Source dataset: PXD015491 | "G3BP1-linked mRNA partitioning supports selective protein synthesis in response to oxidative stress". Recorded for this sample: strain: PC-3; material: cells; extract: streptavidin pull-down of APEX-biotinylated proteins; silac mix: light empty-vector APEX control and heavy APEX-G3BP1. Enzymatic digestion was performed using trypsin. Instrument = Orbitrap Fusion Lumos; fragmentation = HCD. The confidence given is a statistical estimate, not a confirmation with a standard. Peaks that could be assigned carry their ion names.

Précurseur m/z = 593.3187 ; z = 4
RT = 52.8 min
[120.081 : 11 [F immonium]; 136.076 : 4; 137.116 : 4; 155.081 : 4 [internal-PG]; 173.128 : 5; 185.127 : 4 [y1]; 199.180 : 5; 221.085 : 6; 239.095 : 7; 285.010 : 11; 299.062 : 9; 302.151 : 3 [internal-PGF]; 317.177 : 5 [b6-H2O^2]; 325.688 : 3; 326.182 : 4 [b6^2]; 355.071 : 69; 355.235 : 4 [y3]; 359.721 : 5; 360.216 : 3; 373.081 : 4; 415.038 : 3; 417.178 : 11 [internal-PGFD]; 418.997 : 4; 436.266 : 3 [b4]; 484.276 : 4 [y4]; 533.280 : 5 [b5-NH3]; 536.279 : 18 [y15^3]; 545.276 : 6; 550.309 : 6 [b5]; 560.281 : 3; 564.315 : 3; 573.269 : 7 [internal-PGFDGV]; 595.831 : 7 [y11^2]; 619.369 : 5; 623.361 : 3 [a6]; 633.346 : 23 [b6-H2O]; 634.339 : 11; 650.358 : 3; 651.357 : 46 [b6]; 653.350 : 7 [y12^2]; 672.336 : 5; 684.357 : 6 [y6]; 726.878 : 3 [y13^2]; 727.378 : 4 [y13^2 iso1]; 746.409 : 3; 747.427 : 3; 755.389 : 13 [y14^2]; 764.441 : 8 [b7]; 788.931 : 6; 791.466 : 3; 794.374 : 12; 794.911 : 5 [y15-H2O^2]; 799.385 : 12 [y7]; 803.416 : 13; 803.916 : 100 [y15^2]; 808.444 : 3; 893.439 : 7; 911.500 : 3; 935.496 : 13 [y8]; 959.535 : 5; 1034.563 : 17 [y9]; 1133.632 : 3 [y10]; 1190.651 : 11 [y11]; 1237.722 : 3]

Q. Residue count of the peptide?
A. The peptide has 22 residues.

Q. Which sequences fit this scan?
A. K(+8)AEVNTIPGFDGVVK(+8)DAEEAVR(+10)
Assignment confidence: high